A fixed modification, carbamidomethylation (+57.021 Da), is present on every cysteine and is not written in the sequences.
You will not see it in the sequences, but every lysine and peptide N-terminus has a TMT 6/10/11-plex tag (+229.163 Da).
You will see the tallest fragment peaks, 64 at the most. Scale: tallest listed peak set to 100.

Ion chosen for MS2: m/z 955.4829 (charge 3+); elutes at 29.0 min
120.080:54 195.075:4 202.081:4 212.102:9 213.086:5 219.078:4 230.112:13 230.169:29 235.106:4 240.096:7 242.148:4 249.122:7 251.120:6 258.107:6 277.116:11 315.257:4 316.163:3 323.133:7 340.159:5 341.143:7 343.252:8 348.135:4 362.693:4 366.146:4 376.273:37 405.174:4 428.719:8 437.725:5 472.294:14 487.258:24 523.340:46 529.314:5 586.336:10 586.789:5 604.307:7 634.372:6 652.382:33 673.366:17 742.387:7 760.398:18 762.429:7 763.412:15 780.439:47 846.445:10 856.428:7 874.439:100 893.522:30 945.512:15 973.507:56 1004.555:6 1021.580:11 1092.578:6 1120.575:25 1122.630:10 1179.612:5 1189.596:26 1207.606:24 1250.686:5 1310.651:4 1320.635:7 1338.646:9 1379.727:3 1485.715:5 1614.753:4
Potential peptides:
1. LEGGSSNVFSMFEQTQIQEFK (about even, 50%)
2. IEGGSSNVFSMFEQTQIQEFK (about even, 50%)
The I/L forms fit the peaks equally well.
Interpreted peaks (first sequence):
  376.273 y1
  523.340 y2
  652.382 y3
  780.439 y4
  893.522 y5
  1021.580 y6
  1122.630 y7
  1250.686 y8
  1379.727 y9
  343.252 b1
  472.294 b2
  529.314 b3
  586.336 b4
  673.366 b5
  760.398 b6
  874.439 b7
  973.507 b8
  1120.575 b9
  1207.606 b10
  1338.646 b11
  1485.715 b12
  1614.753 b13
  634.372 y3-H2O
  762.429 y4-H2O
  763.412 y4-NH3
  1004.555 y6-NH3
  742.387 b6-H2O
  856.428 b7-H2O
  1189.596 b10-H2O
  1320.635 b11-H2O
  315.257 a1
  846.445 a7
  945.512 a8
  1092.578 a9
  1179.612 a10
  1310.651 a11
  202.081 int. SN
  212.102 int. QT-H2O
  219.078 int. SM
  230.112 int. QT
  235.106 int. FS
  240.096 int. EQ-H2O
  242.148 int. QI
  249.122 int. FE-CO
  258.107 int. EQ
  277.116 int. FE
  348.135 int. FSM-H2O
  366.146 int. FSM
  405.174 int. FEQ
  120.080 immonium F
  230.169 whole tag

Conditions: Proteolysis was carried out with trypsin. Tandem mass spectra were obtained by HCD.